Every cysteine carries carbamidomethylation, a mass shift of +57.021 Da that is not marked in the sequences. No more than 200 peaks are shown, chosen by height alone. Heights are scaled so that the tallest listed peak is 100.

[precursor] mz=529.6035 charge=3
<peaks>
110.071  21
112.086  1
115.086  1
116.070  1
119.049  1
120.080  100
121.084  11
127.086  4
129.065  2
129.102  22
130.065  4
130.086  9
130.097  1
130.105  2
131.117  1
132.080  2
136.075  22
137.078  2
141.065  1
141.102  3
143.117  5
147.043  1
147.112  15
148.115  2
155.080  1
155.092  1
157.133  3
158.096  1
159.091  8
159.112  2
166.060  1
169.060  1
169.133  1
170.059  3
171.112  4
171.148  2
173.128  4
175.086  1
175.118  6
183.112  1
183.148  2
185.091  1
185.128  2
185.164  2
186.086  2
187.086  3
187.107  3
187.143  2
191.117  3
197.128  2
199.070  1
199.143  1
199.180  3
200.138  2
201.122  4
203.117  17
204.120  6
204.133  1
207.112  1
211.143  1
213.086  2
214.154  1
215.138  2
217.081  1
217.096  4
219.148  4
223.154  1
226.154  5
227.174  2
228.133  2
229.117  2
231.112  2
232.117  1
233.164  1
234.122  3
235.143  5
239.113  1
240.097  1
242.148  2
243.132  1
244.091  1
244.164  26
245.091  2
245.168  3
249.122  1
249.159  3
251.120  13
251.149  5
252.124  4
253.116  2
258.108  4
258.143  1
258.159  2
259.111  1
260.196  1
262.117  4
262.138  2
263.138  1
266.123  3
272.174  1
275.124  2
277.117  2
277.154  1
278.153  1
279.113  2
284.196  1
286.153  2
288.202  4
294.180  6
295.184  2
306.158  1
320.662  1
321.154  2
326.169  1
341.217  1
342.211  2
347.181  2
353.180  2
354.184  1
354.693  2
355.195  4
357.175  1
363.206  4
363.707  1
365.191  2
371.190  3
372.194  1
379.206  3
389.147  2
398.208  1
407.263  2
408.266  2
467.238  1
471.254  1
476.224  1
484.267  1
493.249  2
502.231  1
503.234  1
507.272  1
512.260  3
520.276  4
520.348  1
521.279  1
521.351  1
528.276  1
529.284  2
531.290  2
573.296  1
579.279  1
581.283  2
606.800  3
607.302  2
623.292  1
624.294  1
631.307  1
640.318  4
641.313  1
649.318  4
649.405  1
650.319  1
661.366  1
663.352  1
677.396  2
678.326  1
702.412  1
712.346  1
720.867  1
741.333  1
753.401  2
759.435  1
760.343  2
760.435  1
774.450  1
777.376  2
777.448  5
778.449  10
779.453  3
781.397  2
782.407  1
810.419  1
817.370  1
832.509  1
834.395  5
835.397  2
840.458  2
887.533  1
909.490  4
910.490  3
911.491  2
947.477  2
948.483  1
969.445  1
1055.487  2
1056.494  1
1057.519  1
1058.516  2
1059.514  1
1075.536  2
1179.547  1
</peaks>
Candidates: {"FNLHQLGQEFEPK": "secure, 99%"}
Mods: none | Precursor mass error: -0.1 ppm | Intensity explained: 50% | Backbone bonds with an ion: 11 of 12 | Source protein: Glyoxalase domain-containing protein 5 (GLOD5, A0A671W9D7) | Residues: 84-96 | Residues the ladder does not order: F1-N2
Peak annotations: immonium H (110.071), immonium F (120.080), immonium F 13C (121.084), y1-H2O (129.102), y1-NH3 (130.086), int. LG-CO (143.117), y1 (147.112), y1 13C (148.115), int. LG (171.112), int. GQ (186.086), y3++ (187.107), int. NL-CO (200.138), int. QL-CO (214.154), int. LH-CO (223.154), y2-H2O (226.154), int. NL (228.133), a2 (234.122), int. QE-H2O (240.097), int. QL (242.148), y2 (244.164), b2-NH3 (245.091), y2 13C (245.168), int. EF-CO (249.122), int. LH (251.149), int. QE (258.108), int. QE 13C (259.111), b2 (262.117), int. HQ (266.123), int. EF (277.117), b5++ (320.662), y3-H2O (355.195), int. NLH (365.191), int. LHQ (379.206), a4 (484.267), int. NLHQ (493.249), b4 (512.260), y4 (520.276), y4 13C (521.279), y10++ (606.800), y10++ 13C (607.302), b5-NH3 (623.292), b5-NH3 13C (624.294), y5-H2O (631.307), b5 (640.318), y5 (649.318), y5 13C (650.319), b6 (753.401), y6-NH3 (760.343), y6 (777.376), b7 (810.419), y7-NH3 (817.370), y7 (834.395), y7 13C (835.397), y8 (947.477), y8 13C (948.483), y9-H2O (1057.519), y9-NH3 (1058.516), y9-NH3 13C (1059.514), y9 (1075.536)

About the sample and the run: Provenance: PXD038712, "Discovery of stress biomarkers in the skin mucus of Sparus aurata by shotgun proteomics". The sample originates from Sparus aurata. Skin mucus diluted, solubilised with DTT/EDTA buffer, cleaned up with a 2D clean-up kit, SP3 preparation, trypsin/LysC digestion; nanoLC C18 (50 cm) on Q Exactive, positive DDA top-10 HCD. Sample conditions: material: skin mucus; treatment: hypoxia. Peptides were generated by digestion with trypsin. Acquired on Q Exactive.